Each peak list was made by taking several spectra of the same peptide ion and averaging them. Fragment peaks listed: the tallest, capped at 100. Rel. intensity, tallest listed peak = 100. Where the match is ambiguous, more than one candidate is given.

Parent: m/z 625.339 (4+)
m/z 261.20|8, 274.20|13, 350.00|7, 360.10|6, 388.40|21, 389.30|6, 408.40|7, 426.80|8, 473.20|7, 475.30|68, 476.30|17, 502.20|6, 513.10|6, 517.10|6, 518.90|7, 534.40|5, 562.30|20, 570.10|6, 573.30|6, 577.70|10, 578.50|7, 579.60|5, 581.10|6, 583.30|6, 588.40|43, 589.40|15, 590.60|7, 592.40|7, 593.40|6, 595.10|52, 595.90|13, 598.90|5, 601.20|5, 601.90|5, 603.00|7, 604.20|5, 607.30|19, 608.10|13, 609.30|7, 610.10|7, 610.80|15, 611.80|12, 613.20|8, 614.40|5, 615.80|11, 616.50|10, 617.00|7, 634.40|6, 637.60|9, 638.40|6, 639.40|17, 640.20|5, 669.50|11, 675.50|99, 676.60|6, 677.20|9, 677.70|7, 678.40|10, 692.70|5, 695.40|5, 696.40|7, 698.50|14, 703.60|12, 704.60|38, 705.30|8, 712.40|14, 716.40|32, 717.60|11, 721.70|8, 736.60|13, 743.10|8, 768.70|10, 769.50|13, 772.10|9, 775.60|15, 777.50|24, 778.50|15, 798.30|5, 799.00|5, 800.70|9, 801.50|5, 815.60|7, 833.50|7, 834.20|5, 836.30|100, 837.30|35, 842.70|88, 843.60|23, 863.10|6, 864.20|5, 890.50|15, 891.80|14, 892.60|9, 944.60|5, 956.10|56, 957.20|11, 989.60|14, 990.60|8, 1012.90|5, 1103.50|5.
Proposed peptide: YGAQLSHIQGVISSIEVQLSNVR
Reliability: 0.99
Formula: C109H180N32O35
Calculated monoisotopic mass: 2497.3289 Da
Matched intensity: 31%
From protein: Keratin, type I cytoskeletal 19 (Krt19, Q63279)
Residues: 334-356
Residues whose order the peaks leave open: Y1-A3, Q4-V11, S13-I15, V22-R23
Peaks accounted for: y2 at 274.20; y3 at 388.40; y3 M+1 at 389.30; y4 at 475.30; y4 M+1 at 476.30; b11 2+ at 577.70; y5 at 588.40; y5 M+1 at 589.40; y11 2+ at 616.50; b12 2+ at 634.40; y6-H2O at 698.50; b14-H2O 2+ at 712.40; y6 at 716.40; y6 M+1 at 717.60; y20 3+ at 736.60; y7 at 815.60; b16 2+ at 842.70; y8 at 944.60; b18 2+ at 956.10

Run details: Organism(s): Rattus norvegicus. Fragmentation by CID. MS2 resolution: low (0.5 m/z tolerance).